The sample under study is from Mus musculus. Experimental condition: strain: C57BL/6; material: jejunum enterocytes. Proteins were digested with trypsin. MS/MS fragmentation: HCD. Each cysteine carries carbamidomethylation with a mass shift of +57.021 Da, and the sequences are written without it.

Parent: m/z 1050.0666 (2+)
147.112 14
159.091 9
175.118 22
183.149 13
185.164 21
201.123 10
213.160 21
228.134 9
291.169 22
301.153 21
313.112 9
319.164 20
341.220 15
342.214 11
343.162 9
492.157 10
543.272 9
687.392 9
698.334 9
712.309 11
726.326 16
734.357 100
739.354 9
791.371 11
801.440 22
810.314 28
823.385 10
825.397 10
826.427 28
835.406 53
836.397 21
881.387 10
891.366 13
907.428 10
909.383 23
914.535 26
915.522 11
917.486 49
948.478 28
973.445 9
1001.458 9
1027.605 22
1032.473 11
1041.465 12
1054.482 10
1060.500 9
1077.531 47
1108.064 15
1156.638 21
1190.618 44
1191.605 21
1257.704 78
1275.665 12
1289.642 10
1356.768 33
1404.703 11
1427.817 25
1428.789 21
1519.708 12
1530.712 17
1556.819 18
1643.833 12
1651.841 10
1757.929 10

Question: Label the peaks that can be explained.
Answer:
  147.112 y1
  185.164 a2
  213.160 b2
  341.220 ILN internal
  343.162 VEN internal
  543.272 b5
  687.392 y6
  726.326 b7-NH3
  801.440 y7
  825.397 b8-NH3
  914.535 y8
  1027.605 y9
  1156.638 y10
  1257.704 y11
  1356.768 y12
  1427.817 y13
  1757.929 y16

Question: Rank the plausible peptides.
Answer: IVENSEAVTEILNNAELLK (high, 99%)

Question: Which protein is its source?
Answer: 26S proteasome non-ATPase regulatory subunit 5 (Psmd5, Q8BJY1), residues 110 to 128.